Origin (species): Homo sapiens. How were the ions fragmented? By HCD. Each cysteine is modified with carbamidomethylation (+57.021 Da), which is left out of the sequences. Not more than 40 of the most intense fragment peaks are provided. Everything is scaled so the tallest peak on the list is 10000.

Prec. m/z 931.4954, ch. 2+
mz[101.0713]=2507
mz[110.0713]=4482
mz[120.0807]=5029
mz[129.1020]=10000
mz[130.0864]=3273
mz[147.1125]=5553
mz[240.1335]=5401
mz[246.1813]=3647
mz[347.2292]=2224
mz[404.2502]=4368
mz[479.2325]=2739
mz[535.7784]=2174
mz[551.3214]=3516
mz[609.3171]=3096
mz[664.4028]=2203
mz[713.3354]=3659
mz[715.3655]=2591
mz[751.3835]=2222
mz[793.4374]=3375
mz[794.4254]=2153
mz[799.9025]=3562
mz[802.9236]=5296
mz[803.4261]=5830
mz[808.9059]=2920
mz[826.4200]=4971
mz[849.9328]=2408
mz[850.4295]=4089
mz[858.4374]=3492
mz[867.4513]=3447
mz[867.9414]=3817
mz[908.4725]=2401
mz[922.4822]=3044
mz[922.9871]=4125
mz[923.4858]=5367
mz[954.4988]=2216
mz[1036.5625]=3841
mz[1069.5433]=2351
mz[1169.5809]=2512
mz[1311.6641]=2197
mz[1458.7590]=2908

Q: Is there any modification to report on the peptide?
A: No, nothing to report.

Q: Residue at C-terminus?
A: That is lysine (K).

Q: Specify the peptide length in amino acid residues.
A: 17 residues in total.

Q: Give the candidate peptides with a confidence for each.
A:
  KEFGGGHIKDELFGTVK (very high)

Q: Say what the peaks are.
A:
mz,ion
129.1020,y1-H2O
803.4261,y15^2 M+1
147.1125,y1
240.1335,b2-H2O
923.4858,parent-NH3^2 M+1
802.9236,y15^2
120.0807,immonium F
826.4200,b8
110.0713,immonium H
404.2502,y4
922.9871,parent-NH3^2
850.4295,b16-NH3^2 M+1
1036.5625,y9
713.3354,b7
246.1813,y2
799.9025,b15-H2O^2
551.3214,y5
858.4374,b16^2
867.4513,y16^2
793.4374,y7
130.0864,y1-NH3
922.4822,parent-H2O^2
808.9059,b15^2
849.9328,b16-NH3^2
908.4725,y8
1069.5433,b10
347.2292,y3
664.4028,y6
1311.6641,b12